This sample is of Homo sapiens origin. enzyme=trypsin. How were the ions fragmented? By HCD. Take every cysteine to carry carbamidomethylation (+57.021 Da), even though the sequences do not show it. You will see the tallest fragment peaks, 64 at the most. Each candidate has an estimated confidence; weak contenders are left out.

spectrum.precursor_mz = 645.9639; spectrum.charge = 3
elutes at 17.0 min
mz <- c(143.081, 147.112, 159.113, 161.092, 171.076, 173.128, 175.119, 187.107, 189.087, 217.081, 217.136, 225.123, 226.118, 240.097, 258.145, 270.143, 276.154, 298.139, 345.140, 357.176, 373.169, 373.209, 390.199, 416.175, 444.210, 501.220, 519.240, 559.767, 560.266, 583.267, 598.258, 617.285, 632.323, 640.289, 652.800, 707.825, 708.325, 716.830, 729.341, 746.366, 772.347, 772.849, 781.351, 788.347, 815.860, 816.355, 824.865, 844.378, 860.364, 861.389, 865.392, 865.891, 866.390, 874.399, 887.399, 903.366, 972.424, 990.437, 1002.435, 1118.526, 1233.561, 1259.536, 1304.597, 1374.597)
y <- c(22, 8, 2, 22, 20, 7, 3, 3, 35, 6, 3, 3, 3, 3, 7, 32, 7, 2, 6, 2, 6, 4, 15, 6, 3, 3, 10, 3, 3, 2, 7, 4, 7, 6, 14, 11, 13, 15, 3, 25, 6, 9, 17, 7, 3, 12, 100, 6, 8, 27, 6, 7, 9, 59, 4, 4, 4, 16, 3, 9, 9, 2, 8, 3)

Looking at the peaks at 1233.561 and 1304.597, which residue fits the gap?
The distance between the peaks is 71.036, which fits the residue mass of alanine (A), 71.037.

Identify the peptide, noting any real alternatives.
  STVSEQADKEN(+0.98)NLENEK, 98%

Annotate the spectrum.
147.11 y1; 159.11 int VS-CO; 161.09 a2; 171.08 b2-H2O; 187.11 int VS; 189.09 b2; 217.08 int SE; 258.15 y2-H2O; 270.14 b3-H2O; 276.15 y2; 345.14 int SEQ; 357.18 b4-H2O; 373.17 y3-NH3; 390.20 y3; 416.18 int SEQA; 444.21 int VSEQ; 519.24 y4; 559.77 y9 2+; 560.27 y9 2+ isotope; 583.27 y15 3+; 617.29 y10 2+; 632.32 y5; 640.29 p-NH3 3+; 652.80 y11 2+; 707.83 y12-H2O 2+; 708.33 y12-NH3 2+; 716.83 y12 2+; 729.34 y6-NH3; 746.37 y6; 772.35 y13-H2O 2+; 772.85 y13-H2O 2+ isotope; 781.35 y13 2+; 815.86 y14-H2O 2+; 816.36 y14-NH3 2+; 824.87 y14 2+; 861.39 y7; 865.39 y15-H2O 2+; 865.89 y15-NH3 2+; 866.39 y15-NH3 2+ isotope; 874.40 y15 2+; 972.42 y8-H2O; 990.44 y8; 1118.53 y9; 1233.56 y10; 1304.60 y11